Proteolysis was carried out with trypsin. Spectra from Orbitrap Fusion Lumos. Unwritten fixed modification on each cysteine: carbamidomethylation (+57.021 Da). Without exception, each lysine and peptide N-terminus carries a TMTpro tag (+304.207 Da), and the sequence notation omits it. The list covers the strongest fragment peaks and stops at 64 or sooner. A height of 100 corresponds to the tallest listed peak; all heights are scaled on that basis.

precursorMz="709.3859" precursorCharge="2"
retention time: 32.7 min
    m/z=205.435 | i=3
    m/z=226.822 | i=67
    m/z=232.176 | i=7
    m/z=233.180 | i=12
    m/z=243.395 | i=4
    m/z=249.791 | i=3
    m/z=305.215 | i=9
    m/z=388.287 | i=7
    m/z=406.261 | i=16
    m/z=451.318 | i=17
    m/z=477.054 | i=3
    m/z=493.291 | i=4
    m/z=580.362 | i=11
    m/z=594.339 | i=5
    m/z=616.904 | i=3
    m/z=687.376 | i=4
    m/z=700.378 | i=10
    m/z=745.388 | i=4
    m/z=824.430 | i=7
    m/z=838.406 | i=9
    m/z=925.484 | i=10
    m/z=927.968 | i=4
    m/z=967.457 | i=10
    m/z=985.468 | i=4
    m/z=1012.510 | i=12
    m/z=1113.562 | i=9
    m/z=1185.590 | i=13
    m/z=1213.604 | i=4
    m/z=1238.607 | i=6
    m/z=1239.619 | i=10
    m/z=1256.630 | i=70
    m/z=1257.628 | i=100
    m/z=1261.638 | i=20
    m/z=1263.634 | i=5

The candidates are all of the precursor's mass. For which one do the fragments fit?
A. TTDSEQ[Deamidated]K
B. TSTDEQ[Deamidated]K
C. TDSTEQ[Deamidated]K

Which one? B, TSTDEQ[Deamidated]K. Matched b and y ion counts: 6 for A, 10 for B and 6 for C.

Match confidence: very high
Peak identities: y(1) 451.318, y(2) 580.362, y(4) 824.430, y(5) 925.484, y(6) 1012.510, b(1) 406.261, b(2) 493.291, b(3) 594.339, b(5) 838.406, b(6) 967.457, parent-H2O 2+ 700.378, whole tag 305.215